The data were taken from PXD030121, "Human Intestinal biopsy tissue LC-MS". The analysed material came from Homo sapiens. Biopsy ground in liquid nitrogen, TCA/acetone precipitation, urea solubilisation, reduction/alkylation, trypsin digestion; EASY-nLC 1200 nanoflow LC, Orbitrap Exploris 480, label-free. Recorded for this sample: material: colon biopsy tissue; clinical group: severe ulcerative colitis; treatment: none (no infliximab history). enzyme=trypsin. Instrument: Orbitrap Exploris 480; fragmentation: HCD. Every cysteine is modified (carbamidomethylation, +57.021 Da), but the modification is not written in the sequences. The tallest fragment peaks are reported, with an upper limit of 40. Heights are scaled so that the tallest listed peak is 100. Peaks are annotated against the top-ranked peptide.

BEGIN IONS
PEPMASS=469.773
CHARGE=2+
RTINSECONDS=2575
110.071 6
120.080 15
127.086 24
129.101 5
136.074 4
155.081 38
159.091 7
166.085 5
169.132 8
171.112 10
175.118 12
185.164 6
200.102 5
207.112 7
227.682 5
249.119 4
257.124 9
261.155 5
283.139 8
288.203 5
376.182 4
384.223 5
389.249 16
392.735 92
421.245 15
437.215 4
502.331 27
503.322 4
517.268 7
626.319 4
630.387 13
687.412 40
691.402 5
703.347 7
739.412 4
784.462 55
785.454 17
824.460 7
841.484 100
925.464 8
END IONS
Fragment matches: [(175.118, "y1 +R"), (288.203, "y2 +L"), (389.249, "y3 +T"), (502.331, "y4 +L"), (630.387, "y5 +Q"), (687.412, "y6 +G"), (784.462, "y7 +P"), (392.735, "y7^2"), (841.484, "y8 +G"), (421.245, "y8^2"), (155.081, "b2 +PG"), (437.215, "b5 +PGQ"), (384.223, "y7-17^2"), (824.460, "y8-17"), (127.086, "a2"), (283.139, "PGQ internal")]
Proposed sequence: PGPGQLTLR
ID confidence: 0.99
Modified residues: none
Formula: C41H71N13O12
Theoretical neutral mass: 937.5345 Da
Bonds covered: 8 of 8
Protein match: Synaptic vesicle membrane protein VAT-1 homolog (VAT1, Q99536)
Position in protein: 74-82
Order not fixed by the main ion series: none